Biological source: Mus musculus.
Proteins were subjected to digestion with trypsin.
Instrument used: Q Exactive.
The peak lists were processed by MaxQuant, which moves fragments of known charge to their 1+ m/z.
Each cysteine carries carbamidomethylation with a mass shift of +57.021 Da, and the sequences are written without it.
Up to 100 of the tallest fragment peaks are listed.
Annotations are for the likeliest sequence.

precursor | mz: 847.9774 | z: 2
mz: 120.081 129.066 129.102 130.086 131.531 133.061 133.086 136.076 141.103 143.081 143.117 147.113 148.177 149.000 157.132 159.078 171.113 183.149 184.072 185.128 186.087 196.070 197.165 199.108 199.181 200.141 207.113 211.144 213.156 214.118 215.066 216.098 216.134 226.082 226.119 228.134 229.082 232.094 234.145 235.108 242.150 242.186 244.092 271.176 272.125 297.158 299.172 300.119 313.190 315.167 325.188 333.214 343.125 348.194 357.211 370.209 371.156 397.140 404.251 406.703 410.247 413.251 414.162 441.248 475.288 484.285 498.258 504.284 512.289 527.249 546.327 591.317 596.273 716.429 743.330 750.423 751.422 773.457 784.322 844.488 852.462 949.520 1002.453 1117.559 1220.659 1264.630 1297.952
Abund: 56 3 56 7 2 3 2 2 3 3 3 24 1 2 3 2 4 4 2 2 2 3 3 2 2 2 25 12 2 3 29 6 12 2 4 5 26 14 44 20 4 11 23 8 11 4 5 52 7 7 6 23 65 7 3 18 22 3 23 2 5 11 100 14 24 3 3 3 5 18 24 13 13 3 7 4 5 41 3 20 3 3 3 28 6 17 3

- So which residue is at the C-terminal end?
  It is lysine (K).

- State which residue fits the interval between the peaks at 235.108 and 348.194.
  Measured gap 113.086 versus residue mass 113.084: a match to leucine or isoleucine (L/I).

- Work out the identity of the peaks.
  147.11	y1 +K
234.15	y2 +S
333.21	y3 +V
404.25	y4 +A
475.29	y5 +A
546.33	y6 +A
716.43	y8 +GI
773.46	y9 +G
844.49	y10 +A
235.11	b2 +SF
348.19	b3 +L
591.32	b5 +KD
1220.66	b12
129.10	y1-H2O
130.09	y1-NH3
216.13	y2-H2O
207.11	a2
186.09	int. AGG
214.12	int. AAA
228.13	int. GGI
242.15	int. LAG
299.17	int. LAGG
313.19	int. GIAA
357.21	int. LKD
504.28	int. FLKD
120.08	immonium F

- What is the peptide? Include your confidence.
  SFLKDFLAGGIAAAVSK
Estimated confidence: confident

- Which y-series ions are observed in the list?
  y1, y2, y3, y4, y5, y6, y8, y9 and y10.